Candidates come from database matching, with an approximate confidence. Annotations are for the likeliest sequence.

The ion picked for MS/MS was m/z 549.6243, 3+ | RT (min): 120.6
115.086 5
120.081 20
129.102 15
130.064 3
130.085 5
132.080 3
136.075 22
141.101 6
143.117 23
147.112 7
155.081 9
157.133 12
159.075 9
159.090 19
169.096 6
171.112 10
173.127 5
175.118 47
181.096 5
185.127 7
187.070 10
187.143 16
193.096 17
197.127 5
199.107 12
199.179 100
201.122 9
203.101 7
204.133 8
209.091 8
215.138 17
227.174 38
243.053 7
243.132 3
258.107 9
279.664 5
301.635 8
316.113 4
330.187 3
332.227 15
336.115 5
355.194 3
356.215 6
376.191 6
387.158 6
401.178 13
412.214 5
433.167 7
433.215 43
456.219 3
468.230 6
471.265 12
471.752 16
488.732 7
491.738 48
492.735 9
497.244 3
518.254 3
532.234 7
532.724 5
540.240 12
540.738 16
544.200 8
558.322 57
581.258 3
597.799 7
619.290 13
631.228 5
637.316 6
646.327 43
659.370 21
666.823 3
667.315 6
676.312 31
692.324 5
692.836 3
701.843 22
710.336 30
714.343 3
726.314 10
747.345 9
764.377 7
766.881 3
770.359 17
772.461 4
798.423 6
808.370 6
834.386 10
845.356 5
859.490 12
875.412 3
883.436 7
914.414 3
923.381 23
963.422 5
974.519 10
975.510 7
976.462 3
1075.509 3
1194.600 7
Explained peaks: 147.112 y(1), 332.227 y(2), 558.322 y(4), 279.664 y(4)++, 659.370 y(5), 330.187 y(5)++, 772.461 y(6), 859.490 y(7), 974.519 y(8), 1194.600 y(10), 597.799 y(10)++, 646.327 y(11)++, 227.174 b(2), 356.215 b(3), 875.412 b(8), 129.102 y(1)-H2O, 130.085 y(1)-NH3, 637.316 y(11)-H2O++, 701.843 y(12)-H2O++, 770.359 b(7)-H2O, 199.179 a(2), 336.115 int. GYD, 412.214 int. PEK(+57.02), 433.167 int. PGYD, 136.075 Imm-Y
Proposed peptides:
1. LIEPGYDSLTPEK(+57.02)K, 0.75
Measured neutral mass: 1645.851 Da

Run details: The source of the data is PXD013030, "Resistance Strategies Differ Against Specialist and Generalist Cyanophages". The sample: organism: Synechococcus; treatment: cyanophage infection. Digestion: trypsin. Fragmentation was carried out by HCD, with Q Exactive as the instrument.